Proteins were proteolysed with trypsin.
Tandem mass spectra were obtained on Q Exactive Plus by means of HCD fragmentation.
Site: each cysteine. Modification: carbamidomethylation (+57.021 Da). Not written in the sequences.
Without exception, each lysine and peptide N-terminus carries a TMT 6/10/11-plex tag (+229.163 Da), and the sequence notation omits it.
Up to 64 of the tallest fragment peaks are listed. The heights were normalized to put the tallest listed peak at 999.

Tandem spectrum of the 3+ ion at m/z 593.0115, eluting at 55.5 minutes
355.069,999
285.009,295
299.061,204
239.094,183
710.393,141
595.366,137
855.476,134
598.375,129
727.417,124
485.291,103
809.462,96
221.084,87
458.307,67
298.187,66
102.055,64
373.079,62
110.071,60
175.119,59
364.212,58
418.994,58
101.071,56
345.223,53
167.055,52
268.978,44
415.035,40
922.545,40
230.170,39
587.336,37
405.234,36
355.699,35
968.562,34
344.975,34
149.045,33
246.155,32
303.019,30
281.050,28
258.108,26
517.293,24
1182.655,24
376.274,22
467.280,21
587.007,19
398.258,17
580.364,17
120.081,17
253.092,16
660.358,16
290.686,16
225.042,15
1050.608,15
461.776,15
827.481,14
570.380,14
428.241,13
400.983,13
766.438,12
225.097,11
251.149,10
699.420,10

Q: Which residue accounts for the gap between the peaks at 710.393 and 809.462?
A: The two peaks differ by 99.069; this matches valine (V), residue mass 99.068.

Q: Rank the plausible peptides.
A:
  PASIEQLVDHLVAR (confidence 99%)

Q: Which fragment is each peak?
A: 101.071: imm Q; 102.055: imm E; 110.071: imm H; 175.119: y(1); 230.170: cleaved tag; 246.155: y(2); 298.187: y(5)++; 345.223: y(3); 355.699: y(6)++; 398.258: b(2); 405.234: y(7)++; 458.307: y(4); 461.776: y(8)++; 467.280: b(3)-H2O; 485.291: b(3); 517.293: y(9)-NH3++; 570.380: a(4); 580.364: b(4)-H2O; 587.007: precursor-H2O+++; 587.336: precursor-NH3+++; 595.366: y(5); 598.375: b(4); 660.358: b(10)++; 699.420: a(5); 710.393: y(6); 727.417: b(5); 766.438: b(12)++; 809.462: y(7); 827.481: a(6); 855.476: b(6); 922.545: y(8); 968.562: b(7); 1050.608: y(9); 1182.655: b(9)